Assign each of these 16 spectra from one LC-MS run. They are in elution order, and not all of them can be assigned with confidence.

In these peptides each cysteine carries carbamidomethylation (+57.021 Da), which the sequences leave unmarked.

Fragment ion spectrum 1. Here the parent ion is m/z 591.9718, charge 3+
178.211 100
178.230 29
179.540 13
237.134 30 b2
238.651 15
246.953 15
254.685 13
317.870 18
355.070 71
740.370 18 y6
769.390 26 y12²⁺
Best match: VHLDK[+114.0429]AQQNNVEHK
Probability: 55%
Not ruled out: VHLDKAQQNNVEHK[+114.0429] [5%]; something unlisted [40%]
The site of the modification is ambiguous.

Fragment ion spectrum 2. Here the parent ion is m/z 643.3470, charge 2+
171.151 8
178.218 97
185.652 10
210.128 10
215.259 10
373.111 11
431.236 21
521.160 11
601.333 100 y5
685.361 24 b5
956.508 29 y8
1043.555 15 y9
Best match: K[+114.0429]SNQIPTEVR
Probability: 90%
Not ruled out: nothing close
PTMs: a diglycine remnant of ubiquitin on K1
From protein: FUN14 domain-containing protein 2 (FUNDC2, Q9BWH2)
Taxon: Homo sapiens

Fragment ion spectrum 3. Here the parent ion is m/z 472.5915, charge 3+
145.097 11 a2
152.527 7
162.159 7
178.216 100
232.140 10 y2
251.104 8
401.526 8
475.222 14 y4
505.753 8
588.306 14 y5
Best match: TAQK[+114.0429]TALLQDGR
Probability: 90%
Not ruled out: nothing close
PTMs: a diglycine remnant of ubiquitin on K4
From protein: Protein DPCD (DPCD, Q9BVM2)
Taxon: Homo sapiens

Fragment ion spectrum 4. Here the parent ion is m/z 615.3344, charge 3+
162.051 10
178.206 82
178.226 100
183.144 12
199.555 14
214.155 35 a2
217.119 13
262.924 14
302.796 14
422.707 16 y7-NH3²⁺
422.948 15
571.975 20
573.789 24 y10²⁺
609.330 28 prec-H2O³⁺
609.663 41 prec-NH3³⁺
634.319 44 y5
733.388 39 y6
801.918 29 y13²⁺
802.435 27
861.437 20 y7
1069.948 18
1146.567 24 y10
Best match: QILTK[+114.0429]GEVQVSDKER
Probability: 90%
Not ruled out: nothing close
PTMs: a diglycine remnant of ubiquitin on K5
From protein: Ribosome maturation protein SBDS (SBDS, Q9Y3A5)
Taxon: Homo sapiens

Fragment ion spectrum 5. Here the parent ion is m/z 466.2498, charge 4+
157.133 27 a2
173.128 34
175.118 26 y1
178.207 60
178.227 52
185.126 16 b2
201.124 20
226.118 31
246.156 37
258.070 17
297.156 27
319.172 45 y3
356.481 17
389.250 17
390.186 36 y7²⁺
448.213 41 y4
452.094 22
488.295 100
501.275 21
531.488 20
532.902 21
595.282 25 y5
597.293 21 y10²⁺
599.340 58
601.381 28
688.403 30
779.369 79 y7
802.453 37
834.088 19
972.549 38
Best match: AIKVEQATK[+114.0429]PSFESGR
Probability: 50%
Not ruled out: AIK[+114.0429]VEQATKPSFESGR [40%]
The site of the modification is ambiguous.
From protein: RNA-binding motif protein, X chromosome (RBMX, P38159)
Taxon: Homo sapiens

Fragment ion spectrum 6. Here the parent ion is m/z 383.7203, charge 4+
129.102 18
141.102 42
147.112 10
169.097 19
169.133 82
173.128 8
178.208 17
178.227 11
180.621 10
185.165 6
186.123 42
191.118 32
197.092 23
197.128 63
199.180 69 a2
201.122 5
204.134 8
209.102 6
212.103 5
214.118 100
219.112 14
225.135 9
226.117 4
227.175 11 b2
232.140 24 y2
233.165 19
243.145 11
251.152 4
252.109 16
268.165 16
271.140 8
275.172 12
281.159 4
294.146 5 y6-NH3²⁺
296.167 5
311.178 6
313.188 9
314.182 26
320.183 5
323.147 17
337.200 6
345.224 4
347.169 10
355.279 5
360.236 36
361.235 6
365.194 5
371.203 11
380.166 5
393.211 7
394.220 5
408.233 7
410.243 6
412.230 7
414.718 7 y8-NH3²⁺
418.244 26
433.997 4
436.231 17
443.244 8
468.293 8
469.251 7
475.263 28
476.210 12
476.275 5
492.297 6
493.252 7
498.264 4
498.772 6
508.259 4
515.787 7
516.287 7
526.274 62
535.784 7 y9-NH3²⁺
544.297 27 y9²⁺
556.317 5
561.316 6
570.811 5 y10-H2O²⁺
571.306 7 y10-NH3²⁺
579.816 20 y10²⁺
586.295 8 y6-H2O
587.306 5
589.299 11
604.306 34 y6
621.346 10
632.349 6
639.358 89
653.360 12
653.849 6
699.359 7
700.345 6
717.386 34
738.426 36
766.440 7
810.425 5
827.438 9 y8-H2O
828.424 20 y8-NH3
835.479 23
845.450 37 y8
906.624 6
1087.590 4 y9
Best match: LIFAK[+114.0429]IQDSLGGR
Probability: 95%
Not ruled out: nothing close
PTMs: a diglycine remnant of ubiquitin on K5
From protein: Long-chain-fatty-acid--CoA ligase 5 (ACSL5, Q9ULC5)
Taxon: Homo sapiens
Probable second peptide in the scan: VNVPVIGGHAGK/3 at m/z 383.22, with y1 147.112, y2 204.134, b2 214.118, y3 275.172, b3 313.188, b4 410.243, y4 412.230, y5 469.251, y6 526.274, y7 639.358, y8 738.426, y9 835.479

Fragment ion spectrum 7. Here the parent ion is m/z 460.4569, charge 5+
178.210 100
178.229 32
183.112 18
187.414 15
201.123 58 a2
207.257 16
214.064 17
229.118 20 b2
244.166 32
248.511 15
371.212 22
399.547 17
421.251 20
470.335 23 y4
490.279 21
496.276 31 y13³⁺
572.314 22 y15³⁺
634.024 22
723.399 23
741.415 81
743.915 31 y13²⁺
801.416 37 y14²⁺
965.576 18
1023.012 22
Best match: LDIK[+114.0429]LDSEDKDKEGKPLLK
Probability: 85%
Not ruled out: something unlisted [15%]
PTMs: a diglycine remnant of ubiquitin on K4
From protein: Elongation factor 2 (EEF2, P13639)
Taxon: Homo sapiens

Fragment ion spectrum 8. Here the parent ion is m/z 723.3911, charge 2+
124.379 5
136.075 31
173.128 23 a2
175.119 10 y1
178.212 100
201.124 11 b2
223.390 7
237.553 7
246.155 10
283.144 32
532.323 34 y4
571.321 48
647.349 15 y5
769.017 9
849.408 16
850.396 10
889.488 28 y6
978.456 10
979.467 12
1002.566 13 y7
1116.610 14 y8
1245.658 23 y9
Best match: TVENIK[+114.0429]DPLFR
Probability: 99%
Not ruled out: nothing close
PTMs: a diglycine remnant of ubiquitin on K6
From protein: Cytoplasmic dynein 1 heavy chain 1 (DYNC1H1, Q14204)
Taxon: Homo sapiens

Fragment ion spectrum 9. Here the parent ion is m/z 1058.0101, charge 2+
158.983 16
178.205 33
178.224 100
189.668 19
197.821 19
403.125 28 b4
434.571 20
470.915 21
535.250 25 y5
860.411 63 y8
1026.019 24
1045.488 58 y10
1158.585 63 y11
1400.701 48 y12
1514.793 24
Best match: [-17.0265]-QM[+15.9949]SGAQIK[+114.0429]IANPVEGSTDR
Probability: 90%
Not ruled out: nothing close
PTMs: cyclisation to pyroglutamate on the N-terminus, oxidation on M2 and a diglycine remnant of ubiquitin on K8
From protein: Poly(rC)-binding protein 2 (PCBP2, Q15366)
Taxon: Homo sapiens

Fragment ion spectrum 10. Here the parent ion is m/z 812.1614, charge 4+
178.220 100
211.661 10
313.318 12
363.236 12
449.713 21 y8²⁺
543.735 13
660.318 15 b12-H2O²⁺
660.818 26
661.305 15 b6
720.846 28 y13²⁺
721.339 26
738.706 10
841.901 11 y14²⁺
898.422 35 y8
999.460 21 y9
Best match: ALSDHHIYLEGTLLK[+114.0429]PNMVTPGHACTQK
Probability: 60%
Not ruled out: something unlisted [40%]

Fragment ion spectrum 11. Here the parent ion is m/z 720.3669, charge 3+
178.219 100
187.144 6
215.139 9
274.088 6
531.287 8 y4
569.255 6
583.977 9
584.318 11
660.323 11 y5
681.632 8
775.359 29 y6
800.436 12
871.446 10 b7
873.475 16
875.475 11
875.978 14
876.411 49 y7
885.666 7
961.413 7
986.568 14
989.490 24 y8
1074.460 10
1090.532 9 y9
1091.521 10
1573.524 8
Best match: LGIEK[+114.0429]TDPTTLTDEEINR
Probability: 90%
Not ruled out: nothing close
PTMs: a diglycine remnant of ubiquitin on K5
From protein: C-1-tetrahydrofolate synthase, cytoplasmic (MTHFD1, P11586)
Taxon: Homo sapiens

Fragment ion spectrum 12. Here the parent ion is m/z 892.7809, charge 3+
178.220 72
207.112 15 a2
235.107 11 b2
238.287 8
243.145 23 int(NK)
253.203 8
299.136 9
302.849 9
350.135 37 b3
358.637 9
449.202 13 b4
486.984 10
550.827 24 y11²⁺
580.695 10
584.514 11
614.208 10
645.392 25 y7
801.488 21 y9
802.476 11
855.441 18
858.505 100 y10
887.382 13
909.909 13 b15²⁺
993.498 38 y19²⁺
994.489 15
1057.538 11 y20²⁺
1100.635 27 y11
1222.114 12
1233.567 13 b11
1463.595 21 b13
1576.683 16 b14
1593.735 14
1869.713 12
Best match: SFDVNKPGCEVDDLK[+114.0429]GGVAGGSILK
Probability: 90%
Not ruled out: nothing close
PTMs: a diglycine remnant of ubiquitin on K15

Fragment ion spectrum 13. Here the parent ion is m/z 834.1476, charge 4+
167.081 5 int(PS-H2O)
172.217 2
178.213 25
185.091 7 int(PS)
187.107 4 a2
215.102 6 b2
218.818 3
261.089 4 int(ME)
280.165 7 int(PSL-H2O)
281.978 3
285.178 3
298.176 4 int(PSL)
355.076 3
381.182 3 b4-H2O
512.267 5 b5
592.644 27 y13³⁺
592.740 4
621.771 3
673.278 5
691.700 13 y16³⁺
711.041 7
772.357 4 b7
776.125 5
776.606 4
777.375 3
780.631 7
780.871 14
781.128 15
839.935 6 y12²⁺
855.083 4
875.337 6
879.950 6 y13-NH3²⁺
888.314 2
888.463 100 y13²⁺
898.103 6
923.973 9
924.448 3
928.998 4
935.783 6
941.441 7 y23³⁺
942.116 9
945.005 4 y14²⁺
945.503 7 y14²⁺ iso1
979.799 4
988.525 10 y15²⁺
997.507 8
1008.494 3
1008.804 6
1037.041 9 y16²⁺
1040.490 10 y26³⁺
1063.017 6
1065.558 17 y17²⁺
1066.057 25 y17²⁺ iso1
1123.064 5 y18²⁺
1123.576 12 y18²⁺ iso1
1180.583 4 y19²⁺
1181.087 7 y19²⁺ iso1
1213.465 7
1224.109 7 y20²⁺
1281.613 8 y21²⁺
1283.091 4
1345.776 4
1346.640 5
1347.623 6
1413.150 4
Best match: VDPSLMEDSDDGPSLPTK[+114.0429]QNEEFRPFIR
Probability: 90%
Not ruled out: nothing close
PTMs: a diglycine remnant of ubiquitin on K18
From protein: Protein RER1 (RER1, O15258)
Taxon: Homo sapiens

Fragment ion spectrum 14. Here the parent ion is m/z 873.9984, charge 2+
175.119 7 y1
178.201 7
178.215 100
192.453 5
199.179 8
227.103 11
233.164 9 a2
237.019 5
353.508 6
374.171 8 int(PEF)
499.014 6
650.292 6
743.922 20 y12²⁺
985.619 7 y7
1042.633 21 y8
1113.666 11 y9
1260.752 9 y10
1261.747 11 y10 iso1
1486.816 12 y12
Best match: FLPEFAGTQLK[+114.0429]ILR
Probability: 90%
Not ruled out: nothing close
PTMs: a diglycine remnant of ubiquitin on K11
From protein: DNA-(apurinic or apyrimidinic site) endonuclease 2 (APEX2, Q9UBZ4)
Taxon: Homo sapiens

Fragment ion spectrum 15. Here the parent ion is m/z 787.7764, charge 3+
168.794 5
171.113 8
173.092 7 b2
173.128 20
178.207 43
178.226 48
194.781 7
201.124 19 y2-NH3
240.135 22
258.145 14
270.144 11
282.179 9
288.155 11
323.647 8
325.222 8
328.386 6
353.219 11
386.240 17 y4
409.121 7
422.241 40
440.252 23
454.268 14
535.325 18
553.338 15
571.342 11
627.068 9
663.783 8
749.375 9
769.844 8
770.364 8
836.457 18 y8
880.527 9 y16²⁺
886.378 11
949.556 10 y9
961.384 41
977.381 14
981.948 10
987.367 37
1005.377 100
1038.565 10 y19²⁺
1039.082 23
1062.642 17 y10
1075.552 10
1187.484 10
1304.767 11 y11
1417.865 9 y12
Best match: ATISNDGATILK[+114.0429]LLDVVHPAAK
Probability: 90%
Not ruled out: nothing close
PTMs: a diglycine remnant of ubiquitin on K12
From protein: T-complex protein 1 subunit eta (CCT7, Q99832)
Taxon: Homo sapiens

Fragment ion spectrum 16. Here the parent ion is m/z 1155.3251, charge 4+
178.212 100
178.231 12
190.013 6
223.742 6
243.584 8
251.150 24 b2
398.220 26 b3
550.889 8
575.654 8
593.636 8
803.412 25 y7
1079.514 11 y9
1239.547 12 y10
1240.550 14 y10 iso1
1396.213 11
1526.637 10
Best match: IHFPLATYAPVISAEK[+114.0429]AYHEQLSVAEITNACFEPANQM[+15.9949]VK
Probability: 60%
Not ruled out: something unlisted [40%]

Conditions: The analysed material came from Homo sapiens. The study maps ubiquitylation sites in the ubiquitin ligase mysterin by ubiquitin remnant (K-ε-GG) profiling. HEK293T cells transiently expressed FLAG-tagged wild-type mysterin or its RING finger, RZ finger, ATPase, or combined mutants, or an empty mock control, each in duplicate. Experimental condition: strain: HEK293T; material: cells; genotype: mysterin ATPase mutant (K2426A/K2775A) overexpression; extract: K-ε-GG ubiquitin remnant peptide enrichment. Proteolysis was carried out with trypsin. For these measurements the instrument was Orbitrap Fusion Lumos and fragmentation was done by HCD.